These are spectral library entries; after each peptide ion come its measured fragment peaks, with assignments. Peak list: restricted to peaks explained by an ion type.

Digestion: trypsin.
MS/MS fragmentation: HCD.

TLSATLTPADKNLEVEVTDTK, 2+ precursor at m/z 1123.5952
1) 187.144: 145 [a2]
2) 201.122: 70 [internal LS]
3) 215.138: 167 [b2]
4) 230.148: 66 [y2-H2O]
5) 248.160: 411 [y2]
6) 284.161: 94 [b3-H2O]
7) 298.174: 81 [internal TLT-H2O]
8) 316.188: 119 [internal TLT]
9) 355.200: 119 [b4-H2O]
10) 363.189: 97 [y3]
11) 373.210: 85 [b4]
12) 456.244: 200 [b5-H2O]
13) 464.234: 232 [y4]
14) 474.255: 105 [b5]
15) 563.306: 120 [y5]
16) 569.325: 114 [b6-H2O]
17) 670.376: 137 [b7-H2O]
18) 688.384: 91 [b7]
19) 779.896: 75 [y14 2+]
20) 791.406: 110 [y7]
21) 920.460: 82 [y8]
22) 1147.596: 77 [y10]
23) 1275.666: 118 [y11]
24) 1390.692: 68 [y12]
25) 1558.787: 1000 [y14]
26) 1659.851: 283 [y15]
27) 1998.999: 117 [b19]
Assignment confidence: 0.99